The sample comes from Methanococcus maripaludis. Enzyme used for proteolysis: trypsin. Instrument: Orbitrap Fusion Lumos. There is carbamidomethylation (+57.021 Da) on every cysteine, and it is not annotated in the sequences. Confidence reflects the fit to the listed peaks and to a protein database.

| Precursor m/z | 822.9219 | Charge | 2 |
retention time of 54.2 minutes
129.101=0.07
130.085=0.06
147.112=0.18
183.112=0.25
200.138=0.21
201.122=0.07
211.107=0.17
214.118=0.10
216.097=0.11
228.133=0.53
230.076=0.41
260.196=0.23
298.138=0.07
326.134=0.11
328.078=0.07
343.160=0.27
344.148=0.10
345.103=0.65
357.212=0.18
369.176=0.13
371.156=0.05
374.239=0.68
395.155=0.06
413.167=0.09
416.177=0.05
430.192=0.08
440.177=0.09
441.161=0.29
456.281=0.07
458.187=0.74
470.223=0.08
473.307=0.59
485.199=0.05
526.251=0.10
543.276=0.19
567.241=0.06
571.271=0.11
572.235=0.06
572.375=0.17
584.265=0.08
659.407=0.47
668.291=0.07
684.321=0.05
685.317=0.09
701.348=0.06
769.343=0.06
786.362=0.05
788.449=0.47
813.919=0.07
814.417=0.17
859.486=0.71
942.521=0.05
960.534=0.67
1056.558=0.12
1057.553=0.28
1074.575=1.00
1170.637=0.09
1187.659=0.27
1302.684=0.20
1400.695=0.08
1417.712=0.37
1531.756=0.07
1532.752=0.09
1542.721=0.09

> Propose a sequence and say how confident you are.
#1 INDDLNTAESVVNLK [0.99]

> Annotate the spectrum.
y1: 147.11
y2: 260.20
y3: 374.24
y4: 473.31
y5: 572.38
y6: 659.41
y7: 788.45
y8: 859.49
y9: 960.53
y10: 1074.58
y11: 1187.66
y12: 1302.68
y13: 1417.71
y14: 1531.76
b2: 228.13
b3: 343.16
b4: 458.19
b5: 571.27
b6: 685.32
b7: 786.36
y1-H2O: 129.10
y1-NH3: 130.09
y3-NH3: 357.21
y4-NH3: 456.28
y9-H2O: 942.52
y10-H2O: 1056.56
y10-NH3: 1057.55
y11-NH3: 1170.64
y13-NH3: 1400.70
b2-NH3: 211.11
b3-NH3: 326.13
b4-H2O: 440.18
b4-NH3: 441.16
b6-NH3: 668.29
a2: 200.14
a4: 430.19
a5: 543.28
precursor-H2O^2: 813.92
precursor-NH3^2: 814.42
int VN: 214.12
int NT: 216.10
int ND: 230.08
int NDD: 345.10
int NTAE: 416.18
y14 M+1: 1532.75

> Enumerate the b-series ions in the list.
b2, b3, b4, b5, b6 and b7.

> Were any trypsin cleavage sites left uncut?
Missed cleavages: none.